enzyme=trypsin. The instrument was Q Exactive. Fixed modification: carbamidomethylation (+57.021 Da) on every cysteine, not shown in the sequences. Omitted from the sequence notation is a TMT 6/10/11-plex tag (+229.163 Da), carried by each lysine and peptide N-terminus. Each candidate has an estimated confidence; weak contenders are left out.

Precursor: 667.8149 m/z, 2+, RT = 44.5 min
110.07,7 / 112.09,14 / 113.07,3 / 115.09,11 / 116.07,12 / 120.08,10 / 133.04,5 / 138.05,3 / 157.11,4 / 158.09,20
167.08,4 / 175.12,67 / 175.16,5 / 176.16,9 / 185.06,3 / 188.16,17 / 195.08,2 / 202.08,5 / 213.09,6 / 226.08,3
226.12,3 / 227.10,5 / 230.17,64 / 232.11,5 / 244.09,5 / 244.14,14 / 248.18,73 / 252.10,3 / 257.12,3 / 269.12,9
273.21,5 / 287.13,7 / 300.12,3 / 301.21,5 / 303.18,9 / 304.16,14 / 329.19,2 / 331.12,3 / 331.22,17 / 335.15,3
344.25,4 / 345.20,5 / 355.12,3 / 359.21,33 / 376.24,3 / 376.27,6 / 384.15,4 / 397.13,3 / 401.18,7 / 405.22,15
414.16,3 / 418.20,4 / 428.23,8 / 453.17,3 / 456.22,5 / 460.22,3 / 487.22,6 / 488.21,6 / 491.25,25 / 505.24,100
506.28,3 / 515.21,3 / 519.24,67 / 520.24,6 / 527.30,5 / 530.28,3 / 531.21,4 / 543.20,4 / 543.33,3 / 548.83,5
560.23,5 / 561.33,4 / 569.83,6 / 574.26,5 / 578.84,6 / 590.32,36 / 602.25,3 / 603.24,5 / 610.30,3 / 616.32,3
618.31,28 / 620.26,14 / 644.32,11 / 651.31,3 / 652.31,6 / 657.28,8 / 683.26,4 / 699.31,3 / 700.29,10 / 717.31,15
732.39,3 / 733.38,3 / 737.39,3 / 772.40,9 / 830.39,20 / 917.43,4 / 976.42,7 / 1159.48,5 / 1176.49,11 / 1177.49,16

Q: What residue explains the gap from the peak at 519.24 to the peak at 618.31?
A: The interval measures 99.07 and matches valine (V), residue mass 99.07.

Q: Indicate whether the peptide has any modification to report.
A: Modified: yes (deamidation on N5).

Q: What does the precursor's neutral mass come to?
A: 1333.615 Da, the result of (m/z minus 1.00728) times 2.

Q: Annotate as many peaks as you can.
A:
y1: 175.12
y2: 304.16
y3: 418.20
y4: 505.24
y5: 620.26
y6: 717.31
y8: 976.42
b1: 359.21
b2: 519.24
b3: 618.31
b5: 830.39
b6: 917.43
y1-H2O: 157.11
y1-NH3: 158.09
y2-NH3: 287.13
y3-NH3: 401.18
y4-H2O: 487.22
y4-NH3: 488.21
y5-H2O: 602.25
y5-NH3: 603.24
y6-H2O: 699.31
y6-NH3: 700.29
a1: 331.22
a2: 491.25
a3: 590.32
int SN: 202.08
int PN[Deamidated]: 213.09
int NE-H2O: 226.08
int NE: 244.09
int PN[Deamidated]S: 300.12
int SNE: 331.12
int PN[Deamidated]SN: 414.16
int PN[Deamidated]SNE: 543.20
imm(R-NH3): 112.09
imm(C(cam)): 133.04
intact tag: 230.17

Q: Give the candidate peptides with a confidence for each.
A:
1. ECVPN[Deamidated]SNER	confident

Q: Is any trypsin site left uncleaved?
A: It has none.